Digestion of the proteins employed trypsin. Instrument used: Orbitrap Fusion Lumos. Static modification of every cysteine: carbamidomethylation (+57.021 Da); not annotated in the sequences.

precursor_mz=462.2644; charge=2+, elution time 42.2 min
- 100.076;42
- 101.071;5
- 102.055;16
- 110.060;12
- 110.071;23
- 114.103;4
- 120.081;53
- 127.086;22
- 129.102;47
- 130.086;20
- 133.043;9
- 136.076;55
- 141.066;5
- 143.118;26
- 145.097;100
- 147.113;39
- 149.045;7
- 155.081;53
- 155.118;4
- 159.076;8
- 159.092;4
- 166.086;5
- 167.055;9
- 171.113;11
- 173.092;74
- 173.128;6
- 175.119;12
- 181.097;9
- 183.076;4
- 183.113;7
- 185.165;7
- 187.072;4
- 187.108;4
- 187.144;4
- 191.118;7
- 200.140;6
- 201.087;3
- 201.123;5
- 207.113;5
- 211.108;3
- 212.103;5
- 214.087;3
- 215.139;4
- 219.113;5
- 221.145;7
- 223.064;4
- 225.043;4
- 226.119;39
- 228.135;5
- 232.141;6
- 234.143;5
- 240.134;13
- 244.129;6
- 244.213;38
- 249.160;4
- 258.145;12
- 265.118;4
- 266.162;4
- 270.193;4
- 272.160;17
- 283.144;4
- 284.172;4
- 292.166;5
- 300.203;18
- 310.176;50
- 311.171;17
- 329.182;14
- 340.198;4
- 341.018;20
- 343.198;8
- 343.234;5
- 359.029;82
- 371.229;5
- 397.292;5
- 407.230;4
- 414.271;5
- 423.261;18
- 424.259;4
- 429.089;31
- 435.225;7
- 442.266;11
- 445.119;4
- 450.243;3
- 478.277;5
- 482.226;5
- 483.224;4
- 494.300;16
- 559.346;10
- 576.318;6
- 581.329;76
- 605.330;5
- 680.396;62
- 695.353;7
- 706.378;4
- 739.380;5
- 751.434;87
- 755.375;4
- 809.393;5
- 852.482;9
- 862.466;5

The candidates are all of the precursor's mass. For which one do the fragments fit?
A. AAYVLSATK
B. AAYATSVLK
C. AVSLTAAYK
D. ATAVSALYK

Pick D, ATAVSALYK.

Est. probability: 99%
Peaks accounted for: y1-H2O (129.102), y1-NH3 (130.086), imm Y (136.076), int(SA-H2O) (141.066), int(AV-CO) (143.118), a2 (145.097), y1 (147.113), b2-H2O (155.081), int(SA) (159.076), int(AV) (171.113), b2 (173.092), int(VS) (187.108), b3-H2O (226.119), int(AVS-H2O) (240.134), b3 (244.129), int(AVS) (258.145), int(TAV) (272.160), y2-H2O (292.166), y2 (310.176), int(AVSA) (329.182), b4 (343.198), int(VSAL) (371.229), y3 (423.261), int(SALY) (435.225), y4 (494.300), y5 (581.329), y6 (680.396), y7 (751.434), y8 (852.482)